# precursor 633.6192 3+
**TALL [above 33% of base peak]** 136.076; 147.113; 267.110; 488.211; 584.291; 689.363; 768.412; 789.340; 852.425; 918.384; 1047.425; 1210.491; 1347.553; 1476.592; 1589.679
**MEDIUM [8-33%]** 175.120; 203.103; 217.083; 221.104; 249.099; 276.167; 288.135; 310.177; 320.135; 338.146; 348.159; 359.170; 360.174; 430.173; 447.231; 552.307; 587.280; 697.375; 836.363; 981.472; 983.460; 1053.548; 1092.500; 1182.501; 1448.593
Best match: SRDEVSDEEYHELYK
Probability: 0.99
Modified residues: none; Formula: C81H119N21O32; Calculated monoisotopic mass: 1897.8330 Da; Precursor error: +1.5 ppm; Intensity explained: 69%; Cleavages seen: 11 of 14; Organism: Streptomyces rimosus
Matched peaks: 1476.592: b_12, 789.340: b_7, 136.076: Imm-Y, 267.110: int HE, 1210.491: b_10, 1047.425: b_9, 1347.553: b_11, 689.363: y_5, 147.113: y_1, 488.211: b_4, 852.425: y_6, 918.384: b_8, 1589.679: b_13, 249.099: int HE-H2O, 587.280: b_5, 310.177: y_2, 1448.593: a_12, 552.307: y_4, 359.170: b_3, 1092.500: y_8-H2O, 430.173: int EYH, 1182.501: a_10, 981.472: y_7

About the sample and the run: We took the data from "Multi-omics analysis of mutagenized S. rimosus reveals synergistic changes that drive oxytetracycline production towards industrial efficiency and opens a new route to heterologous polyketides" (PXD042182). This sample is of Streptomyces rimosus subsp. rimosus origin. Conditions of this sample: material: cells. Enzyme used for proteolysis: trypsin. Analysis was carried out on Q Exactive HF. Peaks come from MaxQuant's processed lists, in which most multiply charged fragments are given as 1+.